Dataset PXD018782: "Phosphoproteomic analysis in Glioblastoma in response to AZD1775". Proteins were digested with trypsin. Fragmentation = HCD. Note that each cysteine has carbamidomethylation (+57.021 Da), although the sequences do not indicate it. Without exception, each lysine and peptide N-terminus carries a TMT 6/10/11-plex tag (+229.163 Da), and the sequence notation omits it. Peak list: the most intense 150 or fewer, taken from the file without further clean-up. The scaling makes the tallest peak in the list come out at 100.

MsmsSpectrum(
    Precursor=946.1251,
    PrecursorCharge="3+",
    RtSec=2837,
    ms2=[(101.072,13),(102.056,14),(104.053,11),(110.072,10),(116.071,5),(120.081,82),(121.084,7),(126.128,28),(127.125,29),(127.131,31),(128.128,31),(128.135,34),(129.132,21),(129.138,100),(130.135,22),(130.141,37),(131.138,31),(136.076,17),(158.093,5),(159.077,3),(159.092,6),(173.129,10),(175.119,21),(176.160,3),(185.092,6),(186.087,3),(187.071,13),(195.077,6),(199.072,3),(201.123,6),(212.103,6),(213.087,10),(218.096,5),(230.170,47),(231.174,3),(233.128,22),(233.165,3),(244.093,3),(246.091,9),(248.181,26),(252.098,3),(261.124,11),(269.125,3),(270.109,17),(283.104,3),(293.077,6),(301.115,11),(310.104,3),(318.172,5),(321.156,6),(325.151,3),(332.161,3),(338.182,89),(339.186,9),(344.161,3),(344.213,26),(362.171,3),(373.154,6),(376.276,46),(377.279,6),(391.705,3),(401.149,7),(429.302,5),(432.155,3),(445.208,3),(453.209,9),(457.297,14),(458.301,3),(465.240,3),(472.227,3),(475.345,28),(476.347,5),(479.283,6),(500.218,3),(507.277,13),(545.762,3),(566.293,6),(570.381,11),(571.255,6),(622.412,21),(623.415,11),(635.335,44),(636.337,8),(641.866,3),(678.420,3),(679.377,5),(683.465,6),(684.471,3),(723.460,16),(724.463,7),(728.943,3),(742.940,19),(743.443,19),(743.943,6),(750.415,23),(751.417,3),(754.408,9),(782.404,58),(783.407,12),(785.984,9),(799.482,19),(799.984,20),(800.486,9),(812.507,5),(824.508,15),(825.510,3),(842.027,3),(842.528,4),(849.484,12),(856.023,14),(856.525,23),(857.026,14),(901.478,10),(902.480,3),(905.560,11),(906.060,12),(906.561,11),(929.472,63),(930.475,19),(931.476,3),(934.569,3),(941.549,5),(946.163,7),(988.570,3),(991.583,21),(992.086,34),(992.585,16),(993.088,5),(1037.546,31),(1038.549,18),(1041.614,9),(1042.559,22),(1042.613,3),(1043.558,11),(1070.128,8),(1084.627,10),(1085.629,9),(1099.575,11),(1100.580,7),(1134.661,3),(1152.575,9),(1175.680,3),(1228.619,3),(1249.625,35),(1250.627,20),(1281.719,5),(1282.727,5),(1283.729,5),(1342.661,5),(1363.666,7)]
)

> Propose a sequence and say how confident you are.
NYQFFIGENMNPDGMVALLDYR
Confidence in the match: 99%
Competing matches: nothing close

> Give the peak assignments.
imm. Q 101.072, imm. E 102.056, imm. M 104.053, imm. F 120.081, imm. F 13C 121.084, reporter 126.128, reporter 127.125, reporter 127.131, reporter 128.128, reporter 128.135, reporter 129.132, reporter 129.138, reporter 130.135, reporter 130.141, reporter 131.138, imm. Y 136.076, y1-NH3 158.093, internal GE-CO 159.077, y1 175.119, internal PD-CO 185.092, internal GE 187.071, internal NP 212.103, internal PD 213.087, internal NM-CO 218.096, intact tag 230.170, intact tag 13C 231.174, internal EN 244.093, internal NM 246.091, internal PDG 270.109, internal GEN-H2O 283.104, internal GEN 301.115, y2-NH3 321.156, y2 338.182, y2 13C 339.186, b1 344.213, internal PDGM 401.149, internal GENM 432.155, y3 453.209, a2 479.283, internal PDGMV 500.218, b2 507.277, y4 566.293, internal PDGMVA 571.255, b3 635.335, b3 13C 636.337, y5 679.377, y6 750.415, y6 13C 751.417, a4 754.408, b4 782.404, b4 13C 783.407, y7 849.484, a5 901.478, a5 13C 902.480, b5 929.472, b5 13C 930.475, b5 13C2 931.476, y9 1037.546, y9 13C 1038.549, b6 1042.559, b6 13C 1043.558, b7 1099.575, b7 13C 1100.580, y10 1152.575, b8 1228.619, y11 1249.625, y11 13C 1250.627, b9 1342.661, y12 1363.666

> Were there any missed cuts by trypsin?
None.

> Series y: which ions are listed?
y1, y2, y3, y4, y5, y6, y7, y9, y10, y11 and y12.